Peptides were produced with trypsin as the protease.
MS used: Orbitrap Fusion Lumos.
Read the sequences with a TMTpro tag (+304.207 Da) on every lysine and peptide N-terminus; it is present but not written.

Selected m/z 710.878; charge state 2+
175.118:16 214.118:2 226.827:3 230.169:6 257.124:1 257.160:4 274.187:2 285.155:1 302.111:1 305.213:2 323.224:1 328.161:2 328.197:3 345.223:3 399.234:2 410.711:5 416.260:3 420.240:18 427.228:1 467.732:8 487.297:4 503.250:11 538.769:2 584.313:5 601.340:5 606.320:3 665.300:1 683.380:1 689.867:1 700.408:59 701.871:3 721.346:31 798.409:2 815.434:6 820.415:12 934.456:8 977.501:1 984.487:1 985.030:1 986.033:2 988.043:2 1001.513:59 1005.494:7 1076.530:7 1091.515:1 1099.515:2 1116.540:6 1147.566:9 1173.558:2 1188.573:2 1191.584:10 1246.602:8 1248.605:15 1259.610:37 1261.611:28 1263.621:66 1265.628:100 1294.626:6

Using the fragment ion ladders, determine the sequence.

The neutral mass is 1419.741 Da for the 2+ precursor at m/z 710.878.

Take water plus a proton (19.018) as the start and read the y series from the C-terminus:
y1 175.118: +156.100 = R
y2 274.187: +99.069 = V
y3 345.223: +71.036 = A
y4 416.260: +71.037 = A
y5 487.297: +71.037 = A
y6 601.340: +114.043 = N
y7 700.408: +99.068 = V
y8 815.434: +115.026 = D
y9 1001.513: +186.079 = W
The last y ion falls 419.24 short of MH+, which corresponds to D with the terminal +304.21

b series, N-terminal residue first, counted from a proton (1.007):
b1 420.240: +419.233 = D with the terminal +304.21
b2 606.320: +186.080 = W
b3 721.346: +115.026 = D
b4 820.415: +99.069 = V
b5 934.456: +114.041 = N
b6 1005.494: +71.038 = A
b7 1076.530: +71.036 = A
b8 1147.566: +71.036 = A
Difference between MH+ less water and the last b ion: 255.17 = a gap that could be R + V

The matched sequence, DWDVNAAAVR, has a theoretical mass of 1419.743 Da.

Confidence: high
Ion assignments:
175.118 → y1
214.118 → int. VN
257.124 → int. NAA
257.160 → y2-17
274.187 → y2
285.155 → int. VNA
302.111 → int. WD
305.213 → intact tag
328.161 → int. NAAA
328.197 → y3-17
345.223 → y3
399.234 → y4-17
416.260 → y4
420.240 → b1
487.297 → y5
584.313 → y6-17
601.340 → y6
606.320 → b2
683.380 → y7-17
700.408 → y7
701.871 → prec-18(2+)
721.346 → b3
798.409 → y8-17
815.434 → y8
820.415 → b4
934.456 → b5
977.501 → a6
984.487 → y9-17
1001.513 → y9
1005.494 → b6
1076.530 → b7
1147.566 → b8